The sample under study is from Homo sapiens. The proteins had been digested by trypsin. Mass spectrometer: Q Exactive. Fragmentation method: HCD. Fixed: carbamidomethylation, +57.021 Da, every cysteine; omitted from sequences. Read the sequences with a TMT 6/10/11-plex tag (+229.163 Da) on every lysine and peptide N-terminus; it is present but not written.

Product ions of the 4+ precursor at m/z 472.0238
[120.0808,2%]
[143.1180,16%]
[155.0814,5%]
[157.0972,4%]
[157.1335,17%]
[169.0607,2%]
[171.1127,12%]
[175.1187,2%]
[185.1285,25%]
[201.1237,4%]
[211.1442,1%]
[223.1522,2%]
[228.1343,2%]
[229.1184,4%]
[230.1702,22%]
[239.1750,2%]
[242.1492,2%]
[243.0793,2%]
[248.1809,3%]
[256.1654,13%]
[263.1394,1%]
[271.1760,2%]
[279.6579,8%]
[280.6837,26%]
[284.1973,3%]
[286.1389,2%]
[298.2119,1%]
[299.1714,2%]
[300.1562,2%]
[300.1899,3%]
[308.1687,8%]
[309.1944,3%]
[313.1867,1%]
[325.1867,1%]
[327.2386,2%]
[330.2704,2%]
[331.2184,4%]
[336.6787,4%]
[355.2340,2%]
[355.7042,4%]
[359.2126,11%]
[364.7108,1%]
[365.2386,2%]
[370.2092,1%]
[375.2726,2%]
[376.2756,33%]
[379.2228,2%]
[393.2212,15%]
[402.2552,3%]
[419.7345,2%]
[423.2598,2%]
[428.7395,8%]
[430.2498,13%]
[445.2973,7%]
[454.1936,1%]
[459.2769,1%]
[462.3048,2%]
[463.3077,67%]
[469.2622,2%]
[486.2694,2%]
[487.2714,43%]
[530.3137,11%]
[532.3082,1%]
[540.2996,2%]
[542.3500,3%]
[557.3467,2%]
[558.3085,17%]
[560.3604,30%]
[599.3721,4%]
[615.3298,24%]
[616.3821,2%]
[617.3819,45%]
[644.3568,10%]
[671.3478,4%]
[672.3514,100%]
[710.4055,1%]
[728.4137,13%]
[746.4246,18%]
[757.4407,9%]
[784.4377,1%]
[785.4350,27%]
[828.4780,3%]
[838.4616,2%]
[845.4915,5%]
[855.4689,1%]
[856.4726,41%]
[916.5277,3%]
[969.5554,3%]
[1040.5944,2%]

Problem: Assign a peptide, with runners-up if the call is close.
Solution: EAGAGGLAIAVEGPSK (confident)

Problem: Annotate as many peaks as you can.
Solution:
- b6, 672.35
- y2, 463.31
- y4, 617.38
- b3, 487.27
- b8, 856.47
- y1, 376.28
- y3, 560.36
- b7, 785.44
- y3++, 280.68
- int(LA), 185.13
- b5, 615.33
- tag ion, 230.17
- y5, 746.42
- b4, 558.31
- int(LA-CO), 157.13
- int(GL-CO), 143.12
- int(AIA), 256.17
- b2, 430.25
- int(GL), 171.11
- b1, 359.21
- a4, 530.31
- a6, 644.36
- a7, 757.44
- y2-H2O, 445.30
- int(GP), 155.08
- y6, 845.49
- y4-H2O, 599.37
- int(VE), 229.12
- a1, 331.22
- int(VE-CO), 201.12
- y3-H2O, 542.35
- a2, 402.26
- y4-H2O++, 300.19
- y4++, 309.19
- y7, 916.53
- a8, 828.48
- b9, 969.56
- int(IAV), 284.20
- int(GLA), 242.15
- int(GGL), 228.13
- int(AVE), 300.16
- b10, 1040.59
- int(AGGL), 299.17
- int(GLAI), 355.23
- y2-H2O++, 223.15
- int(VEG), 286.14
- b8-H2O, 838.46
- b4-H2O, 540.30
- b3-H2O, 469.26
- a3, 459.28
- y5-H2O++, 364.71
- int(LAI), 298.21

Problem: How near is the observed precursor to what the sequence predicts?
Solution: Calculation gives m/z 472.0253, hence an error of -3.2 ppm.

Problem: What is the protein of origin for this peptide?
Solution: Filamin-A (FLNA, P21333), residues 2265 to 2280.

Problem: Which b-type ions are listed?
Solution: b1, b2, b3, b4, b5, b6, b7, b8, b9 and b10.

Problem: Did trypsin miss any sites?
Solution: No missed cleavages.